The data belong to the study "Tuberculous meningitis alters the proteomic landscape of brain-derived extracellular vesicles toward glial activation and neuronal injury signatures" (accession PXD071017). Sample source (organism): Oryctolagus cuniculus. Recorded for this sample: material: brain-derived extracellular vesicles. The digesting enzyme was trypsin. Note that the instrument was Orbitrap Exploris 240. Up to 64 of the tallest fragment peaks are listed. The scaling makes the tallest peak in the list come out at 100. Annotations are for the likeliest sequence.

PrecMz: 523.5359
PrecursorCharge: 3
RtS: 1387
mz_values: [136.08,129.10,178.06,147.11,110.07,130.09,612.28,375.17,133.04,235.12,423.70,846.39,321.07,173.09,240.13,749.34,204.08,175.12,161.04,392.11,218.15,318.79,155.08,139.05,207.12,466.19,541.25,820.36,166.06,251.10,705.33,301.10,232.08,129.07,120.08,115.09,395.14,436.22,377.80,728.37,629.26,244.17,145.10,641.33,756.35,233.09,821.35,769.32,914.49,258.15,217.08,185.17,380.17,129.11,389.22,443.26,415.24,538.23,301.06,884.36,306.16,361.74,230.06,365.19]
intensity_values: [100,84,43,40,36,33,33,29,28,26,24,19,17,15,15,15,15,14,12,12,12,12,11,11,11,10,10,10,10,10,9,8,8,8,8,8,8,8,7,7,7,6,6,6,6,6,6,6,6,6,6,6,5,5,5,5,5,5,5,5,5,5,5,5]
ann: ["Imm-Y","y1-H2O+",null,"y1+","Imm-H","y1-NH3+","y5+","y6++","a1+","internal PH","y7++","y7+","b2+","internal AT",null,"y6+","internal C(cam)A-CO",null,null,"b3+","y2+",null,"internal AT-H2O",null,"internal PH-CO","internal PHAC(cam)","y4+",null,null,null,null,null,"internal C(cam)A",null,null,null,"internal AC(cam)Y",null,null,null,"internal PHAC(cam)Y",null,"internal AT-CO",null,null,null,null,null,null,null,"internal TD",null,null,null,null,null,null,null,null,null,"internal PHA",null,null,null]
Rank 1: C(cam)C(cam)ATDDPHAC(cam)YAK [0.99]
Mods: carbamidomethylation on C1, carbamidomethylation on C2 and carbamidomethylation on C10 | Elemental formula: C62H93N19O23S3 | Mass error: +0.3 ppm | Backbone bonds with an ion: 8 of 12 | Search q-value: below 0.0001 | Protein match: Albumin (ALB, P49065) | Location: 384-396 | Protein's organism: Oryctolagus cuniculus | Observed mass: 1567.586 Da | Order not fixed by the main ion series: T4-D6, C10-Y11